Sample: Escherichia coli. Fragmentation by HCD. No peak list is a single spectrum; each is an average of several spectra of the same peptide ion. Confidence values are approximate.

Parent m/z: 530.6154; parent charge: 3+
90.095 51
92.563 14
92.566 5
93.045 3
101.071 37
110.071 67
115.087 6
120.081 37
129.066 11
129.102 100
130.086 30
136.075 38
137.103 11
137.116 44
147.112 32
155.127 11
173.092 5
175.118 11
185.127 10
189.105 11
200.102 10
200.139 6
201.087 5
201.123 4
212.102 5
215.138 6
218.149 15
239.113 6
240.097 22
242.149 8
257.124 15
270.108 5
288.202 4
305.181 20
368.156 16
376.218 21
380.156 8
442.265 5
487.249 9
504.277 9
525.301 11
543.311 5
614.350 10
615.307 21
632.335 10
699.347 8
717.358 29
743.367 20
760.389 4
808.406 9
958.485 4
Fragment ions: 147.112 (y(1) +K); 218.149 (y(2) +A); 305.181 (y(3) +S); 376.218 (y(4) +A); 504.277 (y(5) +Q); 632.335 (y(6) +Q); 760.389 (y(7) +Q); 200.139 (b(2) +KA); 442.265 (b(4) +EL); 543.311 (b(5) +T); 614.350 (b(6) +A); 717.358 (b(7) +C); 129.102 (y(1)-H2O); 130.086 (y(1)-NH3); 201.123 (y(2)-NH3); 487.249 (y(5)-NH3); 615.307 (y(6)-NH3); 743.367 (y(7)-NH3); 525.301 (b(5)-H2O); 699.347 (b(7)-H2O); 101.071 (imm(Q))
Rank 1: KAELTACLQQQASAK [0.99]
Modifications: none; Explained intensity: 47%; Backbone bonds with an ion: 12 of 14; Protein's organism: Escherichia coli